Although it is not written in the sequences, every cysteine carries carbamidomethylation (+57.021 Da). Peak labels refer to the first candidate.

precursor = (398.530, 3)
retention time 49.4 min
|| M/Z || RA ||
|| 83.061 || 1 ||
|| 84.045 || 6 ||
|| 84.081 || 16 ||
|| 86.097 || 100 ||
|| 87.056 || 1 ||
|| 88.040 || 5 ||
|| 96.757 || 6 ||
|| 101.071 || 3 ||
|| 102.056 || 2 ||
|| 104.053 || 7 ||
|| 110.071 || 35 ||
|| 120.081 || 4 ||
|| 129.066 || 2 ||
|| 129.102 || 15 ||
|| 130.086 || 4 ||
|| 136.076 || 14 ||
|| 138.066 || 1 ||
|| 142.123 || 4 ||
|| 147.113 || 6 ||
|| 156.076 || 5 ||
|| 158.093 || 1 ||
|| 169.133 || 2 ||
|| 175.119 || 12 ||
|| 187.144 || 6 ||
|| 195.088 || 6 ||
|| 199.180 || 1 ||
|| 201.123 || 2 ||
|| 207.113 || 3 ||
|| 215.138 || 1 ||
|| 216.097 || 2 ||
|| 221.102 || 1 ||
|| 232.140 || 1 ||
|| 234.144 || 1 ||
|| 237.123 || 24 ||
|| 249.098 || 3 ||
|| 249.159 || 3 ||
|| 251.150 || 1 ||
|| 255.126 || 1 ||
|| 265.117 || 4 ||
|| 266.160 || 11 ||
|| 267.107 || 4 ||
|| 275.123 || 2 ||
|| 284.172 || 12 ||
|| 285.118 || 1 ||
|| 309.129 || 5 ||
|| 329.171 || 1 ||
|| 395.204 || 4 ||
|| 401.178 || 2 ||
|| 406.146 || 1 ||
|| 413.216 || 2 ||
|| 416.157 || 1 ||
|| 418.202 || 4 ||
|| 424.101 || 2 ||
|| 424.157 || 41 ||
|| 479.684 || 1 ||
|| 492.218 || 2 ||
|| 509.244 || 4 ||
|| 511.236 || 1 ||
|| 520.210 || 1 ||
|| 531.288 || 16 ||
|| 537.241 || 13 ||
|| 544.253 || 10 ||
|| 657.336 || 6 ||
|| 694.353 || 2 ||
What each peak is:
147.113,y1+ +K
284.172,y2+ +H
413.216,y3+ +E
207.113,y3++
544.253,y4+ +M
657.336,y5+ +L
329.171,y5++
195.088,b2+ +HG
309.129,b3+ +N
424.157,b4+ +D
537.241,b5+ +L
129.102,y1-H2O+
130.086,y1-NH3+
266.160,y2-H2O+
395.204,y3-H2O+
406.146,b4-H2O+
520.210,b5-NH3+
509.244,a5+
249.098,internal EH-H2O
267.107,internal EH
511.236,internal LMEH
84.045,E-H2O immonium
84.081,K-NH3 immonium
86.097,L/I immonium
87.056,N immonium
88.040,D immonium
102.056,E immonium
104.053,M immonium
110.071,H immonium
Candidates: {"HGNDLLMEHK": 0.99}
PTMs: none
Share of listed intensity explained: 70%
Bonds covered: 8 of 9
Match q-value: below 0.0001
Protein match: Uncharacterized protein (TRIADDRAFT_63279, B3RVI5)
Protein positions: 257-266
Observed mass: 1192.568 Da

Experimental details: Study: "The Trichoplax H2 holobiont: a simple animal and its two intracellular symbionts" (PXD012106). Taxon: Trichoplax sp. H2. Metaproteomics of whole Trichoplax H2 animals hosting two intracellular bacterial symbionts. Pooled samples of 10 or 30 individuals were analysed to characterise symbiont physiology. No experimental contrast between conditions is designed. Sample details: material: whole animals. Cleavage enzyme: trypsin. Acquisition: HCD on Q Exactive.